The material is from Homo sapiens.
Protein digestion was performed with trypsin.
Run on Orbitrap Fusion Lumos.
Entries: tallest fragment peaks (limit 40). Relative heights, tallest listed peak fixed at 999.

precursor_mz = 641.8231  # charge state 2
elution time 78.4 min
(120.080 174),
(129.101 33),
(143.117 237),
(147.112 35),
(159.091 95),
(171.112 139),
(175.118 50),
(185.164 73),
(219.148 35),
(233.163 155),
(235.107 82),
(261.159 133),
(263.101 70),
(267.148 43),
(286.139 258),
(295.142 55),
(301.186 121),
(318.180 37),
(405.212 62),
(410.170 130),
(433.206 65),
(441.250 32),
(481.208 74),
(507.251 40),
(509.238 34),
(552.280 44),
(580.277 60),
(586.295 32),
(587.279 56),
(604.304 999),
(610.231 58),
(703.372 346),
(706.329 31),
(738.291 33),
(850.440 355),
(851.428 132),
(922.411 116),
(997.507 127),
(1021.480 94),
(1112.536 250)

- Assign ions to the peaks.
  175.118: y1 | 507.251: y5 | 604.304: y6 | 703.372: y7 | 850.440: y8 | 997.507: y9 | 1112.536: y10 | 171.112: b2 | 286.139: b3 | 433.206: b4 | 580.277: b5 | 586.295: y6-H2O | 587.279: y6-NH3 | 143.117: a2 | 405.212: a4 | 552.280: a5 | 235.107: internal-DF-CO | 263.101: internal-DF | 267.148: internal-FF-CO | 295.142: internal-FF | 410.170: internal-DFF | 509.238: internal-VDFF | 120.080: Imm-F

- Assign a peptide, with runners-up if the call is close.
  AVDFFVPSASSR
ID confidence: 99%
Also possible: n/a

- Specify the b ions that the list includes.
  b2, b3, b4 and b5.

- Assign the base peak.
  The peak at m/z 604.304 is the ion y6, which here means the last 6 residues (PSASSR), charge 1+.